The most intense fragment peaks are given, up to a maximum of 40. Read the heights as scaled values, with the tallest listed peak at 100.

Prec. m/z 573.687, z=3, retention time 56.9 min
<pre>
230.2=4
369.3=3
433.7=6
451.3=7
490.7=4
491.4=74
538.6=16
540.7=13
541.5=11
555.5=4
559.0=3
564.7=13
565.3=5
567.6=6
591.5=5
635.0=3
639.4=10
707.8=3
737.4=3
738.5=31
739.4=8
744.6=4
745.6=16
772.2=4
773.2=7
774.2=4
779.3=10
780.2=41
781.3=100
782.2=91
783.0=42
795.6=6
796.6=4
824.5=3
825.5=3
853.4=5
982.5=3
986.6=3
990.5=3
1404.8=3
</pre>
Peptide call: [TMTpro]-K[TMTpro]EDVTSK[TMTpro] (confidence 99%)
Elemental formula: C57[13C]21H134N12[15N]6O23
Calculated mass: 1718.0396 Da
Explained intensity: 29%
Bonds covered: 6 of 6
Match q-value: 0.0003
From protein: Anillin (ANLN, Q9NQW6)
Location: 696-702
Taxon: Homo sapiens
Marked peaks:
| m/z | ion |
|---|---|
| 369.3 | b1++ |
| 451.3 | y1+ |
| 491.4 | b3++ |
| 540.7 | b4++ |
| 567.6 | parent-H2O+++ |
| 591.5 | b5++ |
| 635.0 | b6++ |
| 639.4 | y3+ |
| 737.4 | b1+ |
| 738.5 | y4+ |
| 739.4 | y4+ iso1 |
| 853.4 | y5+ |
| 982.5 | y6+ |

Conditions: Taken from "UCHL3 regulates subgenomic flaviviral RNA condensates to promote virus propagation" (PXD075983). Sampled organism(s): Homo sapiens. Sample conditions: strain: HEK293; material: streptavidin pulldown of cell lysate; extract: biotinylated proteins (BASU proximity labelling, streptavidin enrichment); mixed conditions: ZIKV sfRNA-BoxB or control RNA motif, Zika virus or mock infection. Enzymatic digestion was performed using trypsin. Instrument: Q Exactive HF, CID. Low-resolution MS/MS; allow 0.5 m/z on fragment masses.